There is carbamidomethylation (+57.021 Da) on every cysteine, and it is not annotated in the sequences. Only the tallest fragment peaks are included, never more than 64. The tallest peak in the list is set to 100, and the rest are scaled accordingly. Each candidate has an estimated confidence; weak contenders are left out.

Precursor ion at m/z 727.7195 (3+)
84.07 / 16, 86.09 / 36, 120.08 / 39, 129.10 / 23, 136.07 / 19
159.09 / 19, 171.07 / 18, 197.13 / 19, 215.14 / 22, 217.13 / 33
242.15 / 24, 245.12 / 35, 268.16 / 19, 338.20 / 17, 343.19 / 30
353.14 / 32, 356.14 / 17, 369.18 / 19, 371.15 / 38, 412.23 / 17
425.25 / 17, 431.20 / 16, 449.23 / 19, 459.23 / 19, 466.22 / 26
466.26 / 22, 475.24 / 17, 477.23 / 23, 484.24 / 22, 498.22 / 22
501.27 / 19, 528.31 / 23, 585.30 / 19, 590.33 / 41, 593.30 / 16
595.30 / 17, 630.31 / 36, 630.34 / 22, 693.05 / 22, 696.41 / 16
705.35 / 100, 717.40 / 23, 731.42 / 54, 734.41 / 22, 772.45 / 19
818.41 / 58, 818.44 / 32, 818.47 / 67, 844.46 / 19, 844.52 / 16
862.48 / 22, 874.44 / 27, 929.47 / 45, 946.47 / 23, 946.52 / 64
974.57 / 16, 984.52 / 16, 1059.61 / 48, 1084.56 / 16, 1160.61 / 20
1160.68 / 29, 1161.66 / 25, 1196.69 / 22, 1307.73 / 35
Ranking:
#1 ESATLQPFFTLQLDIQSDK [0.90]
PTMs: none; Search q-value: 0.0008; Protein match: Ubiquitin carboxyl-terminal hydrolase 10 (USP10, Q14694); Location: 621-639; Taxon: Homo sapiens; Precursor neutral mass: 2180.137 Da
Assignments: imm(F) = 120.08, b4-H2O+ = 371.15, y4+ = 477.23, b5-H2O+ = 484.24, y5+ = 590.33, b6+ = 630.31, y6+ = 705.35, y7+ = 818.44, b8+ = 874.44, y8-NH3+ = 929.47, y8+ = 946.47, y10+ = 1160.61

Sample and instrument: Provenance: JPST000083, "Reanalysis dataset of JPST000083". The sample was obtained from Homo sapiens. Deep proteome profiling of a human induced pluripotent stem cell line by single-shot LC-MS/MS on a two-meter monolithic silica C18 capillary column without prefractionation. there are no experimental groups. Experimental condition: strain: 414C2 induced pluripotent stem cell line; material: cells. The proteins had been digested by trypsin. Instrument: TripleTOF 5600.